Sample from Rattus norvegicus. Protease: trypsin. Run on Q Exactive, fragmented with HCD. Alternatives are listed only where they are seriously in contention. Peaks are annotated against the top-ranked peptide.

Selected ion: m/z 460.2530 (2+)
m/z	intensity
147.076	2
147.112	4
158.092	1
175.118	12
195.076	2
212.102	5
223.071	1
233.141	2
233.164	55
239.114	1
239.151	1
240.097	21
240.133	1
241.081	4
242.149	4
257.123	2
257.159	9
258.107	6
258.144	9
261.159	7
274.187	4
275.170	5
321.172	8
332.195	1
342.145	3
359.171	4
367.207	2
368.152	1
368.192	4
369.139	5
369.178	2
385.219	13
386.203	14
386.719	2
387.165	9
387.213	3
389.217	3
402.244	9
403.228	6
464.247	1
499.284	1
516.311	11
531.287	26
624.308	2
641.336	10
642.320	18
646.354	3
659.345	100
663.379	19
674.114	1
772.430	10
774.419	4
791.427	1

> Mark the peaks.
| m/z | ion |
|---|---|
| 175.118 | y1 |
| 274.187 | y2 |
| 402.244 | y3 |
| 531.287 | y4 |
| 659.345 | y5 |
| 772.430 | y6 |
| 386.719 | y6²⁺ |
| 261.159 | b2 |
| 389.217 | b3 |
| 158.092 | y1-NH3 |
| 257.159 | y2-NH3 |
| 385.219 | y3-NH3 |
| 641.336 | y5-H2O |
| 642.320 | y5-NH3 |
| 321.172 | y5-H2O²⁺ |
| 233.164 | a2 |
| 240.097 | int(QE-H2O) |
| 242.149 | int(IQ) |
| 258.107 | int(QE) |

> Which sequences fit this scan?
FIQEQVR
Confidence: firm, 99%

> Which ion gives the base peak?
The m/z 659.345 peak is y5, meaning the last 5 residues (QEQVR), charge 1+.

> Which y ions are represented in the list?
y1, y2, y3, y4, y5 and y6.

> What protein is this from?
Paternally-expressed gene 3 protein (Peg3, A0A8I5Y6D0), residues 989 to 995.